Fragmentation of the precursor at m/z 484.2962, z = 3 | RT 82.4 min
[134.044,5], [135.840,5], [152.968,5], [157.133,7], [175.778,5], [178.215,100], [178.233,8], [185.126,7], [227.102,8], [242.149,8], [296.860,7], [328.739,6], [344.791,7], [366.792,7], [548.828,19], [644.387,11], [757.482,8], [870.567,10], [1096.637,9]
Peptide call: LAGIPELLNK[GG]LR [0.99]
Modifications: a diglycine remnant of ubiquitin on K10; Formula: C65H115N19O18; Explained intensity: 33%; Bonds covered: 6 of 11; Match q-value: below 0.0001; Protein match: Ankyrin repeat domain-containing protein 13D (ANKRD13D, Q6ZTN6); Position in protein: 105-116; Species: Homo sapiens; Precursor neutral mass: 1449.867 Da
Fragment matches: 548.828: y8²⁺, 644.387: y4, 870.567: y6, 1096.637: y8, 757.482: y5, 242.149: b3, 157.133: a2, 185.126: b2

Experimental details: The material is from Homo sapiens. Sample conditions: strain: HEK293T; material: cells; genotype: mysterin wild type overexpression; extract: K-ε-GG ubiquitin remnant peptide enrichment. Cleavage enzyme: trypsin. Peptides were fragmented with HCD and the spectra were recorded on Orbitrap Fusion Lumos.